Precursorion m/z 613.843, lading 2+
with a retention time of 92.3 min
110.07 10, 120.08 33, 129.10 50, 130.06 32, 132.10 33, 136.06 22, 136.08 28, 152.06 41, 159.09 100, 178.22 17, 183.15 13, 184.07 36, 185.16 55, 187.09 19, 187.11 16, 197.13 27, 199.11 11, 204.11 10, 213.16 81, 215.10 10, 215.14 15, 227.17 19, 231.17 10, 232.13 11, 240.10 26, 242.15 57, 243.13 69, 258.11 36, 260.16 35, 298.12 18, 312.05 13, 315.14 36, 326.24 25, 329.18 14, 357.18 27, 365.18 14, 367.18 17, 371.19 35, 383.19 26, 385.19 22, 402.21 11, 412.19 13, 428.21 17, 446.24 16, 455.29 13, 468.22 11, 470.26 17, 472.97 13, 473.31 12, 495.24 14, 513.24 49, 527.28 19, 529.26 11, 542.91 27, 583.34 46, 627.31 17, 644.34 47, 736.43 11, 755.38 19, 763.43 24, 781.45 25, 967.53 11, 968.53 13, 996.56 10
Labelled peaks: 132.10 y1 | 159.09 immonium W | 185.16 a2 | 213.16 b2 | 242.15 y2-H2O | 243.13 y2-NH3 | 260.16 y2 | 326.24 b3 | 367.18 internal-PTW-H2O | 371.19 internal-LEQ | 385.19 internal-PTW | 446.24 y3 | 455.29 b4 | 513.24 internal-QPTW | 583.34 b5 | 627.31 y5-NH3 | 644.34 y5 | 755.38 y6-NH3 | 763.43 b7-H2O | 781.45 b7 | 967.53 b8 | 968.53 b8 M+1
Potential peptides:
* VLLEQPTWQL (99%)
Modified residues: none; Formula: C58H91N13O16; Calculated monoisotopic mass: 1225.6707 Da; Explained intensity: 49%; Protein match: Protein CNPPD1 (CNPPD1, Q9BV87); Precursor neutral mass: 1225.671 Da; Order not shown by the fragments: V1-L2, P6-T7

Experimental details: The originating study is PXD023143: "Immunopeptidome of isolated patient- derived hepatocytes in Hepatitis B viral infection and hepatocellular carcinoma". Species: Homo sapiens. Experimental condition: extract: HLA-I bound peptides (immunoprecipitation). The peptides went into the measurement without being digested by a protease. MS/MS on Orbitrap Fusion Lumos, fragmentation by HCD.